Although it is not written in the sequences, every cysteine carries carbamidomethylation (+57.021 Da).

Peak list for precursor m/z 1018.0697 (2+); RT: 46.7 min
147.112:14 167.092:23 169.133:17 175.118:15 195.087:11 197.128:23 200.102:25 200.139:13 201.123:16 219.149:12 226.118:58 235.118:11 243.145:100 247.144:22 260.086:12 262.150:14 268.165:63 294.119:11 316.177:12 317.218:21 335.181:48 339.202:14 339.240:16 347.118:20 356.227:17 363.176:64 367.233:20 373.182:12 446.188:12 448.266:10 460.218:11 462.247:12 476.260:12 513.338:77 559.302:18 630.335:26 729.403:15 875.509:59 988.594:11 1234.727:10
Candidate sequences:
#1 AK(carb)LSSGDVFVIPAGHPVAVK (40%)
Neutral mass: 2034.125 Da
Assignments:
147.112 14 y1
167.092 23 unknown
169.133 17 unknown
175.118 15 unknown
195.087 11 unknown
197.128 23 unknown
200.102 25 unknown
200.139 13 unknown
201.123 16 unknown
219.149 12 unknown
226.118 58 b2-NH3
235.118 11 unknown
243.145 100 b2
247.144 22 unknown
260.086 12 internal SGD
262.150 14 unknown
268.165 63 internal PVA
294.119 11 unknown
316.177 12 unknown
317.218 21 y3
335.181 48 unknown
339.202 14 b3-NH3
339.240 16 unknown
347.118 20 internal SSGD
356.227 17 b3
363.176 64 internal PAGH
367.233 20 internal PVAV
373.182 12 unknown
446.188 12 unknown
448.266 10 unknown
460.218 11 unknown
462.247 12 unknown
476.260 12 unknown
513.338 77 y5
559.302 18 internal PAGHPV
630.335 26 unknown
729.403 15 unknown
875.509 59 y9
988.594 11 y10
1234.727 10 y12

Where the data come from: Peptides were generated by digestion with trypsin. Method used for fragmentation: HCD.